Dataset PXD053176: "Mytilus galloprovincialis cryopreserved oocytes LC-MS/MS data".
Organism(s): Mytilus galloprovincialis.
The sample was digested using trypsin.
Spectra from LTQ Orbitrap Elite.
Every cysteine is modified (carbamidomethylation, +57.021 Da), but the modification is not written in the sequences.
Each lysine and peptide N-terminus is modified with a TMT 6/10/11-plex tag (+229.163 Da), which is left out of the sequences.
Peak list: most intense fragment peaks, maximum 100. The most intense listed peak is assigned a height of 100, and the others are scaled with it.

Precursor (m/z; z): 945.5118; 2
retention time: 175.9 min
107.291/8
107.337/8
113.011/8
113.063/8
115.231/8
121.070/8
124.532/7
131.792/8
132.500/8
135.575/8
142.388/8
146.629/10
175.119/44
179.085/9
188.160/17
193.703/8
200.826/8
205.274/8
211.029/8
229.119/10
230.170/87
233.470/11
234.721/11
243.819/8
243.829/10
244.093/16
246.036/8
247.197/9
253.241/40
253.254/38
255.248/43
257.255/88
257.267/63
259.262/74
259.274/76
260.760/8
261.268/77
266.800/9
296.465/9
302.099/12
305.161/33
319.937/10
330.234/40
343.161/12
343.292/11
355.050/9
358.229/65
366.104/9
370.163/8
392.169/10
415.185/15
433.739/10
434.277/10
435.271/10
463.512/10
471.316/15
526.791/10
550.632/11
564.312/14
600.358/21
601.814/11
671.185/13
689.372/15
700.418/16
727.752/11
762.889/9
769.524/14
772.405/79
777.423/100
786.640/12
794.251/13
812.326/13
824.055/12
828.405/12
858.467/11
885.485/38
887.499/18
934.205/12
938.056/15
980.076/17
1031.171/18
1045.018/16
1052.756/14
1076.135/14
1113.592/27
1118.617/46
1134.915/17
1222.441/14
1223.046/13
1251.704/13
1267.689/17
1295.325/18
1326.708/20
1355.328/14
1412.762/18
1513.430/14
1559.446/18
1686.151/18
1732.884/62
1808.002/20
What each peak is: y1 = 175.119, y3 = 435.271, y4 = 564.312, y6 = 777.423, y9 = 1118.617, b1 = 358.229, b2 = 471.316, b3 = 600.358, b5 = 772.405, b6 = 885.485, b8 = 1113.592, b10 = 1326.708, y2-NH3 = 305.161, a1 = 330.234, internal-EGD = 302.099, internal-VNE = 343.161, internal-LEGD = 415.185, whole tag = 230.170
Candidate sequences:
* QLEGDILDVNEIFR (0.99)
PTMs: only the fixed ones
Calculated monoisotopic mass: 1889.0097 Da
Precursor error: -0.4 ppm
Cleavages seen: 9 of 13
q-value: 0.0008
Source protein: t-SNARE coiled-coil homology domain-containing protein (MGAL_10B058852, A0A8B6D756)
Position in protein: 189-202
Precursor neutral mass: 1889.009 Da
Stretches of unproven order: G4-D5, L7-D8, V9-N10, I12-F13